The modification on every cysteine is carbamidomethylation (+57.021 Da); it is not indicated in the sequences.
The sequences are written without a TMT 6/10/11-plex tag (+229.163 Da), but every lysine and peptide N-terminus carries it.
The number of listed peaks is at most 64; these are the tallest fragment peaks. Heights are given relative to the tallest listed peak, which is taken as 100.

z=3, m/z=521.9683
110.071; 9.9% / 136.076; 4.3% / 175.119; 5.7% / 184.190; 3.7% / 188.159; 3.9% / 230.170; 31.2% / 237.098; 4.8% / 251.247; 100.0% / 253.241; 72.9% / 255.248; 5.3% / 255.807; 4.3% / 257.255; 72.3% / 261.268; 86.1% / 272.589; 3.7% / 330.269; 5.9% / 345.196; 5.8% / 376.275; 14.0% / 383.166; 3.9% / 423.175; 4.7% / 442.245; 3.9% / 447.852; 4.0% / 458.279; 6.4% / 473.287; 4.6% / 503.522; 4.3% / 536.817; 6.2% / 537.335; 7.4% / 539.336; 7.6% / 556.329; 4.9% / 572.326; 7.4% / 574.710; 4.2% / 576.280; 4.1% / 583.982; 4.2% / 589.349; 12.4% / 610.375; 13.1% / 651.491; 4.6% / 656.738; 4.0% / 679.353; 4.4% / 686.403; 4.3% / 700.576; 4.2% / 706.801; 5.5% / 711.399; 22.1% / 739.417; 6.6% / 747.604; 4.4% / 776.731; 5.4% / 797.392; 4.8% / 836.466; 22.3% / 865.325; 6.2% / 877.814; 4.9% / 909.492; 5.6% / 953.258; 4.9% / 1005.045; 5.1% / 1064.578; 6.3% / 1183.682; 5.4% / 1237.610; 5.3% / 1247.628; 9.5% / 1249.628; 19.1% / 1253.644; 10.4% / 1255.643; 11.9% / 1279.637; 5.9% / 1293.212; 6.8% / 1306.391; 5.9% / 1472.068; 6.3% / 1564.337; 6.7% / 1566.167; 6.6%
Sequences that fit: {"DLNRPEAYK": "strong, 90%"}
Molecular formula: C64[13C]8H116N16[15N]2O20
Calculated mass: 1562.8822 Da
Explained intensity: 18%
Cleavages seen: 8 of 8
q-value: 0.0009
Taxon: Mytilus galloprovincialis
Precursor neutral mass: 1562.883 Da
Residues the ladder does not order: none
Labelled peaks: [(136.076, "Y immonium"), (230.170, "intact tag"), (345.196, "b1"), (376.275, "y1"), (458.279, "b2"), (539.336, "y2"), (572.326, "b3"), (610.375, "y3"), (711.399, "b4-NH3"), (739.417, "y4"), (836.466, "y5")]

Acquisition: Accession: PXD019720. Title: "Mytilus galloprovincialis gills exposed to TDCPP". This sample is of Mytilus galloprovincialis origin. Experimental condition: run type: fraction series; material: gills; mixed conditions: control, solvent control (acetone) and TDCPP 10 µg/L at 7 and 28 days; extract: high pH reversed-phase peptide fraction; fraction: fraction 4. Cleaved with trypsin. Mass spectrometer: LTQ Orbitrap Elite.